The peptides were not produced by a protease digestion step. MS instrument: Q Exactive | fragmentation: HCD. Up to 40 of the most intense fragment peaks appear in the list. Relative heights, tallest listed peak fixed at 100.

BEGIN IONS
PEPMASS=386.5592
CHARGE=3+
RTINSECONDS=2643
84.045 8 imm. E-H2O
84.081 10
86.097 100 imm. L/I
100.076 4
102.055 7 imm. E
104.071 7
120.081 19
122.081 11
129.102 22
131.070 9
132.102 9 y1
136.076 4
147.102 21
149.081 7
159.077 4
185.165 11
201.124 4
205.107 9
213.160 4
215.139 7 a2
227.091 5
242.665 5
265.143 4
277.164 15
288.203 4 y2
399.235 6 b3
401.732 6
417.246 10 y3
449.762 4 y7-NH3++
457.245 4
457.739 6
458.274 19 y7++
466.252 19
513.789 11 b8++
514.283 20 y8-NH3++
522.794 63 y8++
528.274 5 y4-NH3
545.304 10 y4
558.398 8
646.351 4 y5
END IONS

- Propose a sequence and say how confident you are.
  LERLTQERI
ID confidence: 99%

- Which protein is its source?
  von Hippel-Lindau disease tumor suppressor (VHL, P40337), residues 198 to 206.

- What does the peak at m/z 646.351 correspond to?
  At m/z 646.351 the ion is y5, which denotes the last 5 residues (TQERI), charge 1+.

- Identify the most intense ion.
  Peak m/z 86.097 -> imm. L/I: the immonium ion of leucine or isoleucine.